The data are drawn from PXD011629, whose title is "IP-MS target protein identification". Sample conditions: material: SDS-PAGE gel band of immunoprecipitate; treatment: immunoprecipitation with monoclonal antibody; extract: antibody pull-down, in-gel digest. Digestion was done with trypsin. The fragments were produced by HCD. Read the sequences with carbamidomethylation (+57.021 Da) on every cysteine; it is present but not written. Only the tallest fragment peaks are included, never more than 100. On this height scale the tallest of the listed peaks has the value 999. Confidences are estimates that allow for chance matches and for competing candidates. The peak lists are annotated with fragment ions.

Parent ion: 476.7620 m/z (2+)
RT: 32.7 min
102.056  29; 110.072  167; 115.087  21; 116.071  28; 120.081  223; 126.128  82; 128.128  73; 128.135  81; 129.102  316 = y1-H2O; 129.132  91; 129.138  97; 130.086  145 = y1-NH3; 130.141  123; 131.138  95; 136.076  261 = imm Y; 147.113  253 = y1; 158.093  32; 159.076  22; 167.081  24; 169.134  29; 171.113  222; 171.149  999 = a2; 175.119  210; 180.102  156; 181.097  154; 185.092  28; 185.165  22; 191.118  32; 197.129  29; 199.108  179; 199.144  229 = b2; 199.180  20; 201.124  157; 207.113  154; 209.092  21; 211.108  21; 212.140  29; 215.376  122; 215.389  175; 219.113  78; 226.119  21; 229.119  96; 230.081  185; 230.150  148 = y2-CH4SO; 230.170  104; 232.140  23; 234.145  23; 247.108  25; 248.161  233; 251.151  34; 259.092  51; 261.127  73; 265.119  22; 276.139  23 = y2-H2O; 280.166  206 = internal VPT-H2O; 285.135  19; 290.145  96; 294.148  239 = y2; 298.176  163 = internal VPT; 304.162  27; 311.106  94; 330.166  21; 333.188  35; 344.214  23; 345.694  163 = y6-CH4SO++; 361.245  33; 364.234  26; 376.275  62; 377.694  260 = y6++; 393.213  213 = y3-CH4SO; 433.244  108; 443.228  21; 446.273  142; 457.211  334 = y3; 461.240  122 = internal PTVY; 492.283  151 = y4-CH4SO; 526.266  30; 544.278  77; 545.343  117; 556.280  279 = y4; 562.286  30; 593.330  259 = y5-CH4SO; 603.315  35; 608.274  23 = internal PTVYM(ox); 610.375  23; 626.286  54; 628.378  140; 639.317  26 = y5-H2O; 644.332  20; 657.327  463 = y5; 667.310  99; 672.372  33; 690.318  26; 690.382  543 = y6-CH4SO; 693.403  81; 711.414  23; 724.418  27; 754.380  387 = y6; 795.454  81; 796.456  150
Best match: VVPTVYM(ox)K
Posterior probability: 99%
Not ruled out: none close
Calculated mass: 951.5099 Da | Mass error: -0.5 ppm | Backbone bonds with an ion: 6 of 7 | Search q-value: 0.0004 | Source protein: Endoplasmic reticulum-Golgi intermediate compartment protein 3 (ERGIC3, Q9Y282) | Position in protein: 282-289 | Organism: Homo sapiens | Residues the ladder does not order: none